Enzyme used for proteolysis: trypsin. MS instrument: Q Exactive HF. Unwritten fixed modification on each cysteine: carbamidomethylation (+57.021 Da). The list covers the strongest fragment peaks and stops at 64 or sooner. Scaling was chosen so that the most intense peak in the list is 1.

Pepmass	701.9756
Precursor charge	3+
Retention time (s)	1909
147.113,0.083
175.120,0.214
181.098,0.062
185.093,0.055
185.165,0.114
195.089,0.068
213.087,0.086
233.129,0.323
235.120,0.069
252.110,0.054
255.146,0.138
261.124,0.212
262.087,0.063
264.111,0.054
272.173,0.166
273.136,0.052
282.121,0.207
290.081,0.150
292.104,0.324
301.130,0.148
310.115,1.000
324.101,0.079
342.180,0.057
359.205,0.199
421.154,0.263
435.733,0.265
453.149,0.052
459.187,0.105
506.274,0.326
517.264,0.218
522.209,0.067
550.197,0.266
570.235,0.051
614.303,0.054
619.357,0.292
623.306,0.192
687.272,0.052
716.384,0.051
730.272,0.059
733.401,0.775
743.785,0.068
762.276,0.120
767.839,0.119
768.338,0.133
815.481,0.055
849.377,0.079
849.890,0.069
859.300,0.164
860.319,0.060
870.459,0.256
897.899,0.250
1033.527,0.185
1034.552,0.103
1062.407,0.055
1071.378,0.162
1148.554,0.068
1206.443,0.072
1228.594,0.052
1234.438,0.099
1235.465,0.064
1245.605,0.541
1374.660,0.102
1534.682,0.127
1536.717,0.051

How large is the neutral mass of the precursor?
(m/z − 1.00728) × 3 = 2102.905 Da.

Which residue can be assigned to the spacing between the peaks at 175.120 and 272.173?
The interval measures 97.053 and matches proline (P), residue mass 97.053.

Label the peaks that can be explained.
y1 175.120
y2 272.173
y3 359.205
y4 506.274
y5 619.357
y6 733.401
y7 870.459
y7^2 435.733
y8 1033.527
y8^2 517.264
y9 1148.554
y10 1245.605
y10^2 623.306
y11 1374.660
y12 1534.682
y12^2 767.839
y13^2 849.377
y14^2 897.899
b3 310.115
b5 570.235
b6 730.272
b7 859.300
b9 1071.378
b10 1234.438
y2-NH3 255.146
y3-NH3 342.180
y6-NH3 716.384
y10-NH3 1228.594
y10-H2O^2 614.303
b3-H2O 292.104
b7-H2O^2 421.154
a3 282.121
internal-SP 185.093
internal-GH 195.089
internal-PD 213.087
internal-PY-CO 233.129
internal-HP 235.120
internal-HN 252.110
internal-PY 261.124
internal-CE-CO 262.087
internal-YH-CO 273.136
internal-CE 290.081
internal-YH 301.130
internal-YC 324.101
internal-PYCE 550.197
internal-PYCEPD 762.276
y12^2 iso1 768.338

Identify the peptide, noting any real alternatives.
1. DGHPYCEPDYHNLFSPR: confident, 99%

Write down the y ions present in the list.
y1, y2, y3, y4, y5, y6, y7, y8, y9, y10, y11, y12, y13 and y14.

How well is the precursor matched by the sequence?
Referenced to the computed m/z of 701.9708, the error is +6.9 ppm.